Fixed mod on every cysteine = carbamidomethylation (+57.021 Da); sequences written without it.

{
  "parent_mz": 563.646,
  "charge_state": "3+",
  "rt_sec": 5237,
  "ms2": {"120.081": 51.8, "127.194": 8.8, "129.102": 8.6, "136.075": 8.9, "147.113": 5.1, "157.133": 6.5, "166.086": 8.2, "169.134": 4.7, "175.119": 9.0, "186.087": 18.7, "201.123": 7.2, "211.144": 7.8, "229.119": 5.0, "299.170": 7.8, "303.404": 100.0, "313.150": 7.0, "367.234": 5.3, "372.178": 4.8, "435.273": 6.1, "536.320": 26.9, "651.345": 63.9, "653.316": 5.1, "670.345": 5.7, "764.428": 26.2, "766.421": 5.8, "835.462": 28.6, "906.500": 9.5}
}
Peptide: ANLIEELAALDTFLR (prob. 99%)
Intensity explained: 61%; Measured neutral mass: 1687.916 Da
Assigned peaks:
175.12,y(1)
435.27,y(3)
536.32,y(4)
651.35,y(5)
764.43,y(6)
835.46,y(7)
906.50,y(8)
186.09,b(2)
299.17,b(3)
670.35,b(6)
653.32,b(6)-17
201.12,int(LD-28)
229.12,int(LD)
372.18,int(IEE)
120.08,imm(F)

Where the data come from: Proteins were proteolysed with trypsin. The fragments were produced by HCD.